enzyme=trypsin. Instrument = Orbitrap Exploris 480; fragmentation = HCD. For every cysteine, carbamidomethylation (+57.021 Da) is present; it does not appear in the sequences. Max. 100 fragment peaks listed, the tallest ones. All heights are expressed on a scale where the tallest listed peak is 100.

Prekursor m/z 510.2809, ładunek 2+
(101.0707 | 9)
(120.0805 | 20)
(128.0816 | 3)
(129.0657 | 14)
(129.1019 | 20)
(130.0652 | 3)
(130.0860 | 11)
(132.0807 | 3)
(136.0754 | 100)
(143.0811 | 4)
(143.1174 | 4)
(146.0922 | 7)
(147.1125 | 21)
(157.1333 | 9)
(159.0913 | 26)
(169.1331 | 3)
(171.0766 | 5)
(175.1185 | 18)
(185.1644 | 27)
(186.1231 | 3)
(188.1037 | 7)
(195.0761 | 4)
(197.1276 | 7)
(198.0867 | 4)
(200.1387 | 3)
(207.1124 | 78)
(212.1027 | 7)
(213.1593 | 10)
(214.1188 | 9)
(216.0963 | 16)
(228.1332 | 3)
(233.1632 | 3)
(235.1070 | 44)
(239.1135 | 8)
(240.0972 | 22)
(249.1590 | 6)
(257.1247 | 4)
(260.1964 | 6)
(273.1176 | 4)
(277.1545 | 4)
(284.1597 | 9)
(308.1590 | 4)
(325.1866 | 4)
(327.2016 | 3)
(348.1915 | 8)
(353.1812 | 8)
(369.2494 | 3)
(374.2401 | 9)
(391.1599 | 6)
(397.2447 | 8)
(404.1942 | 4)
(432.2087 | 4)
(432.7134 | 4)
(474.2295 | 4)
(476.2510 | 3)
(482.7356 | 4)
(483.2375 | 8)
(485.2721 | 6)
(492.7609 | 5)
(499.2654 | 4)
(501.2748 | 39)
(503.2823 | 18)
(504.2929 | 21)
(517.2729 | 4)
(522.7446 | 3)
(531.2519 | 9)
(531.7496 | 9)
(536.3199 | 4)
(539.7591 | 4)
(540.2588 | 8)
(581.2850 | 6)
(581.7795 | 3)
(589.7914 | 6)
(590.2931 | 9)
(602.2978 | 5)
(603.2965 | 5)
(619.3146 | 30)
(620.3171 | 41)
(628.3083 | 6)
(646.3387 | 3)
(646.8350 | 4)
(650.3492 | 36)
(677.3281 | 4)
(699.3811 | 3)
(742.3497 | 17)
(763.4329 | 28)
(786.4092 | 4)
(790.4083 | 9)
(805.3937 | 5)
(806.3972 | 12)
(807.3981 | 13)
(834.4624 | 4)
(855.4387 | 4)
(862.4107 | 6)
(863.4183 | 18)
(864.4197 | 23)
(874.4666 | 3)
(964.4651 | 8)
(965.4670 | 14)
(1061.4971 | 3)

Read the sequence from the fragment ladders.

Charge 2+ and m/z 510.2809 put the neutral mass of the precursor at 1018.547 Da.

y ions in order from the C-terminus, measured from water plus a proton (19.018):
y1 147.1125: +128.0947 = K
y2 260.1964: +113.0839 = L/I
y3 374.2401: +114.0437 = N
y4 503.2823: +129.0422 = E
y5 650.3492: +147.0669 = F
y6 763.4329: +113.0837 = L/I
Spacing between the final y ion and MH+: 256.12 = maybe Q + Q

b series, reading in from the N-terminus, initial value a proton (1.007):
b2 257.1247: +256.1174 = maybe Q + Q
b4 517.2729: +260.1482 = a gap consistent with F + L/I

These steps get as far as <256.1174>LFENLK, leaving the gaps open. L is written for L/I.

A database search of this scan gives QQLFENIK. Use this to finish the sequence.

256.1174 = QQ (calculated 256.117)
The peptide's calculated mass is 1018.545 Da.

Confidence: 99%
What each peak is: 147.1125 (y1), 260.1964 (y2), 374.2401 (y3), 503.2823 (y4), 650.3492 (y5), 763.4329 (y6), 257.1247 (b2), 517.2729 (b4), 129.1019 (y1-H2O), 130.0860 (y1-NH3), 485.2721 (y4-H2O), 874.4666 (y7-NH3), 239.1135 (b2-H2O), 240.0972 (b2-NH3), 353.1812 (b3-NH3), 499.2654 (b4-H2O), 628.3083 (b5-H2O), 742.3497 (b6-H2O), 855.4387 (b7-H2O), 101.0707 (a1), 501.2748 (prec-H2O++), 391.1599 (FEN internal), 120.0805 (imm F)